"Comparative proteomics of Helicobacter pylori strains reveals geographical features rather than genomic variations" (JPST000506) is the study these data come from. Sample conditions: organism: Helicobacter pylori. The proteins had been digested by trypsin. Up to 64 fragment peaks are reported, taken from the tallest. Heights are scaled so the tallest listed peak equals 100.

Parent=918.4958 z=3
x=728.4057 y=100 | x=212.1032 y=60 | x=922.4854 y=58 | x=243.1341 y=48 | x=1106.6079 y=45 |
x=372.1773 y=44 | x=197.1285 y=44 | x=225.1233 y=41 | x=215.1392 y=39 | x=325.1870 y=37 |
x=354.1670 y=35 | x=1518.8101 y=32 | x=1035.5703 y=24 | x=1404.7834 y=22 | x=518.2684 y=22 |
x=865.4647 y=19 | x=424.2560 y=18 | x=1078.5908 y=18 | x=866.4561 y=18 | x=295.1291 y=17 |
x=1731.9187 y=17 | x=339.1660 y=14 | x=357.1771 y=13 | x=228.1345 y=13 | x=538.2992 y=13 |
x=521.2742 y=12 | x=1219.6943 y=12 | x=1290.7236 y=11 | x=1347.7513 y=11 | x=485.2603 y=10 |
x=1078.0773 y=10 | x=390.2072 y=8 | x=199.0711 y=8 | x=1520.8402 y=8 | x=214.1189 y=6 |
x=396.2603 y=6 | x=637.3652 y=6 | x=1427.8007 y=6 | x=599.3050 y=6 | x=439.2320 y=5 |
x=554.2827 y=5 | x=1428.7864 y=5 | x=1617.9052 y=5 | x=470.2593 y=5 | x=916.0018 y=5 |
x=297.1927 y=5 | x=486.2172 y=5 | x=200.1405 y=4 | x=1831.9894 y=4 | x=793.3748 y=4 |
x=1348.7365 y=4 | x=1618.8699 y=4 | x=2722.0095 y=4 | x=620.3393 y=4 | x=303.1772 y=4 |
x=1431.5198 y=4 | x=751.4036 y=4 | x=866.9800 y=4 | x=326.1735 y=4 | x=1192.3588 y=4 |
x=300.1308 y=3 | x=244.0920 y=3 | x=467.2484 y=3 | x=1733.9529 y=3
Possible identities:
1) ELELNPNIVNVNGGAIAIGHPIGASGAR	firm, 99%
Modified residues: none
Chemical formula: C119H197N37O38
Theoretical neutral mass: 2752.4620 Da
Mass error: +1.3 ppm
Explained intensity: 82%
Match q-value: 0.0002
Observed mass: 2752.466 Da
Order not shown by the fragments: E1-L2, P6-I8, N10-V11, P21-I22, G23-A24, G26-R28
Peak labels: {"200.1405": "internal LN-CO", "212.1032": "internal NP", "214.1189": "internal VN", "215.1392": "a2", "225.1233": "b2-H2O", "228.1345": "internal LN", "243.1341": "b2", "300.1308": "internal NGGA", "303.1772": "y3", "325.1870": "internal LNP", "339.1660": "internal ELN-H2O", "354.1670": "b3-H2O", "357.1771": "internal ELN", "372.1773": "b3", "390.2072": "y4", "424.2560": "internal PNIV", "439.2320": "internal LNPN", "467.2484": "b4-H2O", "470.2593": "internal LELN", "485.2603": "b4", "518.2684": "y6", "538.2992": "internal PNIVN", "599.3050": "b5", "637.3652": "internal PNIVNV", "728.4057": "y8", "751.4036": "y17-NH3++", "793.3748": "b7-NH3", "865.4647": "y9", "866.4561": "y9 isotope", "916.0018": "y20++", "922.4854": "y10", "1035.5703": "y11", "1106.6079": "y12", "1219.6943": "y13", "1290.7236": "y14", "1347.7513": "y15", "1348.7365": "y15 isotope", "1404.7834": "y16", "1518.8101": "y17", "1731.9187": "y19", "1831.9894": "b18"}